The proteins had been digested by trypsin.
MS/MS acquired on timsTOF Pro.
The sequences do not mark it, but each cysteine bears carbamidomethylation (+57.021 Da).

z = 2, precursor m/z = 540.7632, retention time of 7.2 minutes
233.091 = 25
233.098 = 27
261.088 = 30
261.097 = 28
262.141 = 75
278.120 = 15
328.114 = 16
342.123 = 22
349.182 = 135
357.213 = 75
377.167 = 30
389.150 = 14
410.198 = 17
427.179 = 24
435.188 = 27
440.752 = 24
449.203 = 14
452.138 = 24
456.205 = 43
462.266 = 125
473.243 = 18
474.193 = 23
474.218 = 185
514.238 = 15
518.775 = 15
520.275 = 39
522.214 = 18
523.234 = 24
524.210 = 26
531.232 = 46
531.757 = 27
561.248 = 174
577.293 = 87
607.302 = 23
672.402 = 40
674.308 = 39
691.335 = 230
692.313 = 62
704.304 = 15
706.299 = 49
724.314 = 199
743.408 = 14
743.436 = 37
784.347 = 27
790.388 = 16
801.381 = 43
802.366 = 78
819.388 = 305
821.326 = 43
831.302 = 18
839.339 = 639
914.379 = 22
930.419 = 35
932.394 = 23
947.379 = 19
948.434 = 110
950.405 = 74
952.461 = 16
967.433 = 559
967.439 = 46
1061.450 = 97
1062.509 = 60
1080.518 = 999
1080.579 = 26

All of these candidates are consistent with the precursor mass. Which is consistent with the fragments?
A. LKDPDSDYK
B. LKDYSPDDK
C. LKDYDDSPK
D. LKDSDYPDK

The answer is LKDYSPDDK, option B.

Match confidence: 99%
Annotation: 262.141: y2, 328.114: internal PDD, 357.213: b3, 377.167: y3, 410.198: b7²⁺, 456.205: y4-H2O, 474.218: y4, 520.275: b4, 531.757: prec-H2O²⁺, 561.248: y5, 607.302: b5, 706.299: y6-H2O, 724.314: y6, 801.381: b7-H2O, 802.366: b7-NH3, 819.388: b7, 821.326: y7-H2O, 839.339: y7, 950.405: y8-NH3, 967.439: y8, 1080.518: prec
Likely co-fragmented peptide: MEQNDISSR/2 at m/z 540.24, with 261.088: b2, 349.182: y3, 389.150: b3, 462.266: y4, 577.293: y5, 691.335: y6, 948.434: y8